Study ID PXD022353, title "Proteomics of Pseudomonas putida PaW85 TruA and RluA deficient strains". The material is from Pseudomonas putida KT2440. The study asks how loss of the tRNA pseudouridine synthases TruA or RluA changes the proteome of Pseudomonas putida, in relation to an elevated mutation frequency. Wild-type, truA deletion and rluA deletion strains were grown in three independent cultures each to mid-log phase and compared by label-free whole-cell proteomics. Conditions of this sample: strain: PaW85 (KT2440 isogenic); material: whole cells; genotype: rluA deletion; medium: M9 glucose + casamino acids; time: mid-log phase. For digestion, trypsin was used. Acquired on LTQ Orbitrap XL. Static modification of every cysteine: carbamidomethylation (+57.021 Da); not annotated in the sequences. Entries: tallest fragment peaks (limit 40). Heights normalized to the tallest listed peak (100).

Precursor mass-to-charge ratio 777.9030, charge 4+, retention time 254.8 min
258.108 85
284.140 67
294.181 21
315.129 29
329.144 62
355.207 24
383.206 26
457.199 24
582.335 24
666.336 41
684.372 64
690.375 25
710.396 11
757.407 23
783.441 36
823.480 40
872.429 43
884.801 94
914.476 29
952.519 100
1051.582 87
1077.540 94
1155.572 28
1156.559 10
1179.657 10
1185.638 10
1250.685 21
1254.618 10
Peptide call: AAGEQPWVIGHIAEAAEGAAQVELQNLKAH
Chance of being right: 0.90
Alternative assignments: n/a
Modifications: none
Formula: C137H214N40O43
Bond coverage: 11 of 29
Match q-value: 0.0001
Protein match: Phosphoribosylformylglycinamidine cyclo-ligase (purM, Q88MA9)
Protein positions: 323-352
Organism: Pseudomonas putida
Fragment ions:
258.108,internal EQ
284.140,internal PW
315.129,internal GEQ
329.144,b4
355.207,y3
383.206,internal PWV
457.199,b5
582.335,y5
690.375,internal PWVIGH
710.396,y6
757.407,y22^3
823.480,y7
884.801,y25^3
952.519,y8
1051.582,y9
1179.657,y10
1250.685,y11